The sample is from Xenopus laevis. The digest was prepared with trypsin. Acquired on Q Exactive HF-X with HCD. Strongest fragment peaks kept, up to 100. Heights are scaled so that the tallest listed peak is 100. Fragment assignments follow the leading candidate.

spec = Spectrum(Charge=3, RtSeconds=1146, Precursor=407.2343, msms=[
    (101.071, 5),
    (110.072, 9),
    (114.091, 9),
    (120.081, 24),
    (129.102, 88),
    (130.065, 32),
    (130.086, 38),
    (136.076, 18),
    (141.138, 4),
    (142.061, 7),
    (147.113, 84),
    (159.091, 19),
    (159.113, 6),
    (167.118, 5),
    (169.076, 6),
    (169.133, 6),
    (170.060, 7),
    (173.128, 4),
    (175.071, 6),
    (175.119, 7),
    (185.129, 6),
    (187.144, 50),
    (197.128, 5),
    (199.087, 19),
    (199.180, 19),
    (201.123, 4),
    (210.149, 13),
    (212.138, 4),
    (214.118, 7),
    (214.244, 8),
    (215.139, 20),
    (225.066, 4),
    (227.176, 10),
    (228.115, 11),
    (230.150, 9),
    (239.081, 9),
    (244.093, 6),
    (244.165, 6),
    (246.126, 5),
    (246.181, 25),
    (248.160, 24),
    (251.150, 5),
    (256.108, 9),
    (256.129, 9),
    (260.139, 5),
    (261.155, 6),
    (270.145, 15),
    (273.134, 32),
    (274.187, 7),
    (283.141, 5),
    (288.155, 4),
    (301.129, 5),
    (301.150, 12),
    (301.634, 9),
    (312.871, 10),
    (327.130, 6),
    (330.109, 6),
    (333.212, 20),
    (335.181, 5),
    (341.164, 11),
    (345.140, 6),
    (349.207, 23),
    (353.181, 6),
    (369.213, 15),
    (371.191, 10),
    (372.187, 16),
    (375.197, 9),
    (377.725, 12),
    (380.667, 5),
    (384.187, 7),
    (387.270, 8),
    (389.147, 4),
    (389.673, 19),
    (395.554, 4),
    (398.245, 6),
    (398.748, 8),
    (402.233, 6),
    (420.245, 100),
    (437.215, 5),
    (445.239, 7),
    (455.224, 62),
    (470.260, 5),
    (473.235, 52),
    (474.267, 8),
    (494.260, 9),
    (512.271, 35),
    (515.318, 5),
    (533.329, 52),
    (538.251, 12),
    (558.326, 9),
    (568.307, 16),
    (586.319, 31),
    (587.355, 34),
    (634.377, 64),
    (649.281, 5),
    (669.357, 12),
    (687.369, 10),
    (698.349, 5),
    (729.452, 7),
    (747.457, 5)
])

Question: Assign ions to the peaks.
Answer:
147.113  y1 +K
246.181  y2 +V
333.212  y3 +S
420.245  y4 +S
533.329  y5 +I
634.377  y6 +T
747.457  y7 +L
301.150  b3 +KGD
372.187  b4 +A
473.235  b5 +T
586.319  b6 +L
687.369  b7 +T
129.102  y1-H2O
130.086  y1-NH3
402.233  y4-H2O
515.318  y5-H2O
729.452  y7-H2O
283.141  b3-H2O
455.224  b5-H2O
228.115  b5-H2O++
568.307  b6-H2O
669.357  b7-H2O
335.181  b7-H2O++
445.239  a5
558.326  a6
173.128  int(IS-CO)
175.071  int(SS)
187.144  int(TL-CO)
197.128  int(TL-H2O)
201.123  int(IS)
215.139  int(TL)
244.093  int(GDA)
270.145  int(ISS-H2O)
288.155  int(ISS)
345.140  int(GDAT)

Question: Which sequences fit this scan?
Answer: KGDATLTISSVK, very high, 99%